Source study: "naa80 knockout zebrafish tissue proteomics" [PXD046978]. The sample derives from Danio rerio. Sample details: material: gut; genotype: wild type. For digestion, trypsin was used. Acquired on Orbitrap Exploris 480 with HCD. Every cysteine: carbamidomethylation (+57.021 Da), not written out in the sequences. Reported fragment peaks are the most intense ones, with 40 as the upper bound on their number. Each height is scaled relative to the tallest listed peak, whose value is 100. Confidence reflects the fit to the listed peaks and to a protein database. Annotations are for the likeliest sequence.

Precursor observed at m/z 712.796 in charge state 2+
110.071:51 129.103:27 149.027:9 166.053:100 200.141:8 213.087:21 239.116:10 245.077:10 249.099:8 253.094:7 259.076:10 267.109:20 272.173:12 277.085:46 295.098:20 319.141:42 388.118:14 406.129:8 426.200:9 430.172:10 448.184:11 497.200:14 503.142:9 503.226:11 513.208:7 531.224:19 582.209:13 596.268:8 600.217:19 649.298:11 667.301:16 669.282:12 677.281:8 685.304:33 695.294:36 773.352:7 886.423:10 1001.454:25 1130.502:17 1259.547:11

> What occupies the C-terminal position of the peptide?
Methionine, written M.

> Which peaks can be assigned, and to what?
y1	166.05
b2	200.14
y2-H2O	277.09
y2	295.10
y3-H2O	406.13
b4-NH3	426.20
b6-NH3	669.28
y11++	677.28
b7	773.35
b8	886.42
b9	1001.45
b10	1130.50
b11	1259.55

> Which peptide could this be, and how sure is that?
AKDQNESLDEEM[+15.9949] 0.99

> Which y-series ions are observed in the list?
y1, y2 and y11.

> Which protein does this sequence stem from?
Fermitin family homolog 2 (fermt2, F1Q8X5), residues 664 to 675.